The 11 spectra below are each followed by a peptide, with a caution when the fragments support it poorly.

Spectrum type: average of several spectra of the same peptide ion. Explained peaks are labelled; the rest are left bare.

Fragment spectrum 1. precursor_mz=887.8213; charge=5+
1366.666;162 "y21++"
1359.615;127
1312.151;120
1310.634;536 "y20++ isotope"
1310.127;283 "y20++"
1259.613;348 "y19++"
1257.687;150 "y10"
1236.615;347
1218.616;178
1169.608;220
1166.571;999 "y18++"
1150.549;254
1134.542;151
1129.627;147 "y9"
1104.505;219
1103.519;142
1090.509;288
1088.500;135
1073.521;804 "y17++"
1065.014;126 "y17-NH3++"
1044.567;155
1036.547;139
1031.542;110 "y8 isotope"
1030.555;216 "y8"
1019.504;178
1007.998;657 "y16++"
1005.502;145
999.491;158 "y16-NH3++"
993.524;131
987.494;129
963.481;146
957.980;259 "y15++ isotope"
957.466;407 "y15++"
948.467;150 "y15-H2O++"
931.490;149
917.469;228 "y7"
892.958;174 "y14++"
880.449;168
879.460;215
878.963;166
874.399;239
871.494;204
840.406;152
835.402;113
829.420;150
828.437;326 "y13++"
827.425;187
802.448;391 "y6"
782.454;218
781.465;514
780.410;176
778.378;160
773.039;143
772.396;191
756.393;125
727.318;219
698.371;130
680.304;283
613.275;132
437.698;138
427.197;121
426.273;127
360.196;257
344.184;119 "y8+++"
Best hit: VMPQSN(+0.98)WNFLDQELLTWWMTEENFHQVIDHFLVMR
Match confidence: 50%
Also possible: VMPQSNWN(+0.98)FLDQELLTWWMTEENFHQVIDHFLVMR - 40%
The peaks do not settle the modification site.
Protein's organism: Escherichia coli

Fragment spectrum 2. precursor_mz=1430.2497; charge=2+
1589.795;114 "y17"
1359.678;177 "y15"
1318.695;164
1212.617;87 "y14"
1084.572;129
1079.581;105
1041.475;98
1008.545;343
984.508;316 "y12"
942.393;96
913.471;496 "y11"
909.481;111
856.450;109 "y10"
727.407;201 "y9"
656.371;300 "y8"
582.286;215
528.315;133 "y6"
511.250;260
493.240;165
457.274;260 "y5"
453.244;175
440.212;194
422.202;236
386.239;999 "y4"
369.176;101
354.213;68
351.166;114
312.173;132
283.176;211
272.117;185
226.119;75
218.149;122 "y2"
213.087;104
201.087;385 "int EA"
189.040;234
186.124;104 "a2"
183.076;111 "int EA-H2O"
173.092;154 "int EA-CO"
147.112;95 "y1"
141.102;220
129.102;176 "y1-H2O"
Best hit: VNVGDKVSTGSLIMVFEVAGEAGAAAPAAK
Match confidence: 90%
Backbone bonds with an ion: 13 of 29 | Protein's organism: Escherichia coli

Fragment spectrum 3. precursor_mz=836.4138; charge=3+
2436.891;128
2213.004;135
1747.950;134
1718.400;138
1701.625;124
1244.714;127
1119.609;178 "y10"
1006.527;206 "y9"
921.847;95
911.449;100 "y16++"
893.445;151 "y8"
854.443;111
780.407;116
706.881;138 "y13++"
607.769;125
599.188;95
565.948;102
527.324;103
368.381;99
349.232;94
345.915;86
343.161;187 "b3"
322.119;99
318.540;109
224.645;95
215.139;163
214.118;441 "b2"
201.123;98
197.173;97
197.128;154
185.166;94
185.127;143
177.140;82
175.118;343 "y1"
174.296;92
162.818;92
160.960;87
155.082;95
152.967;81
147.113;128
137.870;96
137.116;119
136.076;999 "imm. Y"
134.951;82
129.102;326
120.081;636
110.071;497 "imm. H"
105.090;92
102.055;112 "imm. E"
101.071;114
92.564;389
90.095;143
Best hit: VNEIETYMDGVHLICTTAKVDR
Match confidence: 90%
Backbone bonds with an ion: 8 of 21 | Protein's organism: Escherichia coli

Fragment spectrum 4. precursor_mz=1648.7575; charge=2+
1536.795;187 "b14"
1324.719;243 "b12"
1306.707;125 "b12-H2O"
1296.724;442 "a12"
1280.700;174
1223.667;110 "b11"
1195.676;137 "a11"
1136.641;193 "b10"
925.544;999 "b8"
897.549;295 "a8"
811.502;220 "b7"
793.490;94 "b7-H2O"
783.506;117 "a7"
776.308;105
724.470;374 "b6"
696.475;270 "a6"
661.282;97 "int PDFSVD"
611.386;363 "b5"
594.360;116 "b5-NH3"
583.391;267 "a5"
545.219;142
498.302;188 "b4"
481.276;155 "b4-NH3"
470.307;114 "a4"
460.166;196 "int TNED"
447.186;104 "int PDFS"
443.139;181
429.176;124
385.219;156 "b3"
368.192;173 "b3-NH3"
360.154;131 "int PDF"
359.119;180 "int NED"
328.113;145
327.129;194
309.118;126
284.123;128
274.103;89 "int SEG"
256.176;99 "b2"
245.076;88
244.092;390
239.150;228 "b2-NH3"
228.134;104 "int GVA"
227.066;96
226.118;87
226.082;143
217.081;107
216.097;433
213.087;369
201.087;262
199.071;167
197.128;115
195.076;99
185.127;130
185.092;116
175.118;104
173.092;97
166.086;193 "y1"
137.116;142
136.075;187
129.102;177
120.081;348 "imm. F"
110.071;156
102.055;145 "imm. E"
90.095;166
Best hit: VRELLLSNPNSTPDFSVDDSEGVAETNEDF
Match confidence: 90%
Backbone bonds with an ion: 12 of 29 | Protein's organism: Escherichia coli

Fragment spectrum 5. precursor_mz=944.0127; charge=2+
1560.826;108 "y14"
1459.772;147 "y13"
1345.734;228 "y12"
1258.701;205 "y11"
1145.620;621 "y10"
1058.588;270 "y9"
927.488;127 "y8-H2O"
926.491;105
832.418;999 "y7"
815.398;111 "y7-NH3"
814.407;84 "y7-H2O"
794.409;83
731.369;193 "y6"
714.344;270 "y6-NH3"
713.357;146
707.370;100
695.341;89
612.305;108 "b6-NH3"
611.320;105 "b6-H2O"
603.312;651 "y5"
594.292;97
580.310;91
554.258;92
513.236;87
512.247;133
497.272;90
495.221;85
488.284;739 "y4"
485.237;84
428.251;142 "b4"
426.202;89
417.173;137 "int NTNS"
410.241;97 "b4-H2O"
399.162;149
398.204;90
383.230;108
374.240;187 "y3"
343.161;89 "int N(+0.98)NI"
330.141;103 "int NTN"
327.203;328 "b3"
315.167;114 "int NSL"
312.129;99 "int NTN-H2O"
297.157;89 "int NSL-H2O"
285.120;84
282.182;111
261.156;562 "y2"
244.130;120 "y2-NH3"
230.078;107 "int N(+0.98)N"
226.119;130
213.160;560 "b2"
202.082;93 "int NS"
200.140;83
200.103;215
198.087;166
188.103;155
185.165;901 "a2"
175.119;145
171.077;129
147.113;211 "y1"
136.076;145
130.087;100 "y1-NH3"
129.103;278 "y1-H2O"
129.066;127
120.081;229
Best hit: VINTNSLSLITQN(+0.98)NINK
Match confidence: 90%
Also possible: VINTNSLSLITQNN(+0.98)INK - 10%
The peaks do not settle the modification site.
Backbone bonds with an ion: 14 of 16 | Protein's organism: Escherichia coli

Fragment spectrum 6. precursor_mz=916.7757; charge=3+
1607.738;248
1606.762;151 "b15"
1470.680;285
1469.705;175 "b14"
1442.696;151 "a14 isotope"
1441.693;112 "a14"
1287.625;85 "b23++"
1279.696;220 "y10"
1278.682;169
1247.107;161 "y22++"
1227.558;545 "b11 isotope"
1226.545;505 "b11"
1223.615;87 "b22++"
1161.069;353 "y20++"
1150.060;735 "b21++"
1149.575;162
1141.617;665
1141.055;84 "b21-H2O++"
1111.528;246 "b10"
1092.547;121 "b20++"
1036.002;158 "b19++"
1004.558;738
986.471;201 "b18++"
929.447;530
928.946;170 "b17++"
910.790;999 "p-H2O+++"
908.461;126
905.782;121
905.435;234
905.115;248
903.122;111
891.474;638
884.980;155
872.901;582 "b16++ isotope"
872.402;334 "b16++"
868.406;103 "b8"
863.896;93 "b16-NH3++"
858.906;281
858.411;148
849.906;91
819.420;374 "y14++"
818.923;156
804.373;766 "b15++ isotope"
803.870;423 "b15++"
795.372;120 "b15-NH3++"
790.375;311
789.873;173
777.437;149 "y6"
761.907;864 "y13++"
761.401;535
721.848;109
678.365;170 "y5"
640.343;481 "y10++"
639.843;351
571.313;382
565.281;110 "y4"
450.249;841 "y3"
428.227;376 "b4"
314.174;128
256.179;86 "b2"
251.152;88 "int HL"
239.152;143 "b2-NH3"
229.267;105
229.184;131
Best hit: VRGDYGGYKDDSGVHHLN(+0.98)VLDFQR
Match confidence: 99%
Backbone bonds with an ion: 15 of 23 | Protein's organism: Escherichia coli

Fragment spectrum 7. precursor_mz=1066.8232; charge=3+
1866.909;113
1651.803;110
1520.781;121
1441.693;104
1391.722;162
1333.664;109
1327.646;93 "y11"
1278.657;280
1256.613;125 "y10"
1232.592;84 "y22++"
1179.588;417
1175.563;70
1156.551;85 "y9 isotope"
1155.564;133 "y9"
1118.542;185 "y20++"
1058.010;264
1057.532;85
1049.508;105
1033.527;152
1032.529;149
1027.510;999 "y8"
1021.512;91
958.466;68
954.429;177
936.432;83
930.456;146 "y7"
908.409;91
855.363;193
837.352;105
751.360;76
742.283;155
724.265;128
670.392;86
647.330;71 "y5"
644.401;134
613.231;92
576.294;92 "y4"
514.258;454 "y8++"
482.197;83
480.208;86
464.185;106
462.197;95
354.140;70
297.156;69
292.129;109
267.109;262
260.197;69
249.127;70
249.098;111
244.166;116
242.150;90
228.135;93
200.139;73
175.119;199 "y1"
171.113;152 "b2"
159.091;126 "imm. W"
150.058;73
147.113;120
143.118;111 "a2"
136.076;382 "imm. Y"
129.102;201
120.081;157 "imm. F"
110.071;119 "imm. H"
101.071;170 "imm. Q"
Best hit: VANDDGYDLGQGAGFYLN(+0.98)ATQPPWATHYR
Match confidence: 70%
Also possible: VAN(+0.98)DDGYDLGQGAGFYLNATQPPWATHYR - 15%
The peaks do not settle the modification site.
Protein's organism: Escherichia coli

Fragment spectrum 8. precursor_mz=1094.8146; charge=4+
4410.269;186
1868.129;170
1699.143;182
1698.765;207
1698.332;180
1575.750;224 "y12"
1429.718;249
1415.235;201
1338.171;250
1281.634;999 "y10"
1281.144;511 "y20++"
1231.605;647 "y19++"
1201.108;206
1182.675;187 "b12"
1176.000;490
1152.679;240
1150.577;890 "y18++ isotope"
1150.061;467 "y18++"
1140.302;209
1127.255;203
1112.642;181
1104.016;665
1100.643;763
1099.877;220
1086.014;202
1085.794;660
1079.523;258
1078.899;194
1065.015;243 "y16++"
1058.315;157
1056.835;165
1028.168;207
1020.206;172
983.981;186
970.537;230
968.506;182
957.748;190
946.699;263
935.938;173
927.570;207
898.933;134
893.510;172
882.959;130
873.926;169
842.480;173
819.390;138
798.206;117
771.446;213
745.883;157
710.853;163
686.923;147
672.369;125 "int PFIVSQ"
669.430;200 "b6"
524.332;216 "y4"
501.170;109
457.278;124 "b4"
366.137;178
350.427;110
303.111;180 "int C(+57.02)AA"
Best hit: VIPFIVSQVAGAFC(+57.02)AAALVYGLYYNLFFDFEQTHHIVR
Match confidence: 90%
Backbone bonds with an ion: 10 of 37 | Protein's organism: Escherichia coli

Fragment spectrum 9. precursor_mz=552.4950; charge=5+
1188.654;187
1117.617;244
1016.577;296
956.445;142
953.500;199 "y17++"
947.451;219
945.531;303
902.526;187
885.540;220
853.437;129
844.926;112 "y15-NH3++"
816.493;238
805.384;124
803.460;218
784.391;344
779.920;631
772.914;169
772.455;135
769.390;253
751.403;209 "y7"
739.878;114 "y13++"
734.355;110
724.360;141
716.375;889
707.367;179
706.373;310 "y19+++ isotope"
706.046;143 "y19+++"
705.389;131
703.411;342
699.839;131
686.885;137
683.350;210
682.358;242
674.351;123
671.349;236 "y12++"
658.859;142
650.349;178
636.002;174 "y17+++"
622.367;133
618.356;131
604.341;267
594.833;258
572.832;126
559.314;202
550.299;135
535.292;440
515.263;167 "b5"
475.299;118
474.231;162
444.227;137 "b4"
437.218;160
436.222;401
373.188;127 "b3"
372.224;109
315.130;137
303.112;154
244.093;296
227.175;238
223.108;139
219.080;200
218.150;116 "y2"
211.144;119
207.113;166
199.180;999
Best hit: VLC(+57.02)AAQPLSIQVHPNKHNSEIGFAK
Match confidence: 90%
Backbone bonds with an ion: 9 of 24 | Protein's organism: Escherichia coli

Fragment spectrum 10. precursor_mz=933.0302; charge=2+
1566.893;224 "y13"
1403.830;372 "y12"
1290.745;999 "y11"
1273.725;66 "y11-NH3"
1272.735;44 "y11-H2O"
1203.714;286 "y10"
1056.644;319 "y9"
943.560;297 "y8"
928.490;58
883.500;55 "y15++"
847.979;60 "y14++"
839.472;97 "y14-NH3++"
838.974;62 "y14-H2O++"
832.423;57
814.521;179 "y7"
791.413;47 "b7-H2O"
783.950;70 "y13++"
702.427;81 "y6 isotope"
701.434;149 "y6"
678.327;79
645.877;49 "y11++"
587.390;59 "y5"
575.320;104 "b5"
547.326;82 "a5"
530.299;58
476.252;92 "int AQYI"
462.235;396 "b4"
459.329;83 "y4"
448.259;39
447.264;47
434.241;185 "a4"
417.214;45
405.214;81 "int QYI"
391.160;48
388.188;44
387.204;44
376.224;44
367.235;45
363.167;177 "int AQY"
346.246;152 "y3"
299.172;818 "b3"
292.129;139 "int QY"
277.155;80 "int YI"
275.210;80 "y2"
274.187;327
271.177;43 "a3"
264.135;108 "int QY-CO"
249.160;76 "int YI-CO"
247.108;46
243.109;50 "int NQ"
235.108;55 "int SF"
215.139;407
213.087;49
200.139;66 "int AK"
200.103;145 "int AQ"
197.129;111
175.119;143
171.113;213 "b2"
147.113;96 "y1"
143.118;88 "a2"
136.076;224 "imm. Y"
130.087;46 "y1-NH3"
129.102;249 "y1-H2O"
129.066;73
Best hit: VAQYISFLELNQIAKK
Match confidence: 99%
Backbone bonds with an ion: 15 of 15 | Protein's organism: Escherichia coli

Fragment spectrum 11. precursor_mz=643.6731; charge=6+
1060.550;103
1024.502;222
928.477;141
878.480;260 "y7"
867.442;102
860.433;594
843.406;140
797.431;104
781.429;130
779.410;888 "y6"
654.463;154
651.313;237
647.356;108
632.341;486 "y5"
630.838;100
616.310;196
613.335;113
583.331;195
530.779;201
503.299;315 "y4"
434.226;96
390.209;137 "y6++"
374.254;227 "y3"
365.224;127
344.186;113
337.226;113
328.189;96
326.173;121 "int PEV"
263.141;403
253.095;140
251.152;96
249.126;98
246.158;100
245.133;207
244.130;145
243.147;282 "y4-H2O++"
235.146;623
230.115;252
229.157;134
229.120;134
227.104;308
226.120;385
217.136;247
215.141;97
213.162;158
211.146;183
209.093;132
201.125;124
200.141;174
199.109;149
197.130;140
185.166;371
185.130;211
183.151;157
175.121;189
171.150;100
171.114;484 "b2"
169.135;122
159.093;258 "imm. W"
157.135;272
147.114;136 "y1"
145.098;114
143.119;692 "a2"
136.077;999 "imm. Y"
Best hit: VALNKPEVAGLYHLVASGTTTWHDYAALVFEEARK
Match confidence: 60%

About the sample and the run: The origin of the sample is Escherichia coli. Fragmented by HCD.